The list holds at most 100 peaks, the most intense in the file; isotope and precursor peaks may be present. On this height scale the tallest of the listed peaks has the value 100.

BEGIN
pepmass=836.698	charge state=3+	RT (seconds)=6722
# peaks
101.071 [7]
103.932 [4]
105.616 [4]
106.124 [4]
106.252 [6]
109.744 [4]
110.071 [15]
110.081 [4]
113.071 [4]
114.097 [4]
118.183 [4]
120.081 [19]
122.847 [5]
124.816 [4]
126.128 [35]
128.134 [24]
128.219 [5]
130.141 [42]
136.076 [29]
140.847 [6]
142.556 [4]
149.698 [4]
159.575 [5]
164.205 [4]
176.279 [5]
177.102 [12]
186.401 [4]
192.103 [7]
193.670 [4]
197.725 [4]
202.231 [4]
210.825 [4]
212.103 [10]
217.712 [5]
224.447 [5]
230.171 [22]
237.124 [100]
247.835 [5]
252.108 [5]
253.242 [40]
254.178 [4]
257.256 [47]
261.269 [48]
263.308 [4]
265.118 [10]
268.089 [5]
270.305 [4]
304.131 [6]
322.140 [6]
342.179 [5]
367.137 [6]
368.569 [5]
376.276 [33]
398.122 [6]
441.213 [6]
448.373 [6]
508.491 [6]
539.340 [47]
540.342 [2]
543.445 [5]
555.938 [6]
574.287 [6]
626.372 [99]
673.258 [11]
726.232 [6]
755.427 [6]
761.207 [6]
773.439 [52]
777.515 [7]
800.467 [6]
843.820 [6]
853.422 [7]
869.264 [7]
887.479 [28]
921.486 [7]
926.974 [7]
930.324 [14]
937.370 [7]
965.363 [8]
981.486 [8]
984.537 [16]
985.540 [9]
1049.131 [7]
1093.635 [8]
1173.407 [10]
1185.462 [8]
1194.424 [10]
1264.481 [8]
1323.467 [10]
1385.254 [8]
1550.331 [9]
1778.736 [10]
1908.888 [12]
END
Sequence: TYGFEDDHNDENSPNFSYK[TMT6plex] - 99%
Intensity explained: 56%
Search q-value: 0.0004
Protein: Reticulocalbin-3 (MGAL_10B092212B, A0A8B6GTW9)
Protein's organism: Mytilus galloprovincialis
Neutral mass: 2507.072 Da
Order not shown by the fragments: T1-Y2, F4-H8, N9-D10, N12-S13
Peak annotations:
110.071: imm H
120.081: imm F
126.128: reporter
128.134: reporter
130.141: reporter
136.076: imm Y
212.103: int PN
230.171: whole tag
237.124: a(2)
252.108: int HN
265.118: b(2)
304.131: b(3)-H2O
322.140: b(3)
367.137: int DHN
376.276: y(1)
539.340: y(2)
540.342: y(2) isotope
626.372: y(3)
755.427: y(4)-H2O
773.439: y(4)
887.479: y(5)
937.370: a(8)
965.363: b(8)
984.537: y(6)
985.540: y(6) isotope
1194.424: b(10)
1323.467: b(11)

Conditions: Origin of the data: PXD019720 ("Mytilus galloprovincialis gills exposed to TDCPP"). The biological source of the sample is Mytilus galloprovincialis. Conditions of this sample: run type: fraction series; material: gills; mixed conditions: control, solvent control (acetone) and TDCPP 10 µg/L at 7 and 28 days; extract: high pH reversed-phase peptide fraction; fraction: fraction 4. The protein sample was treated with trypsin for digestion. Mass spectrometer: LTQ Orbitrap Elite.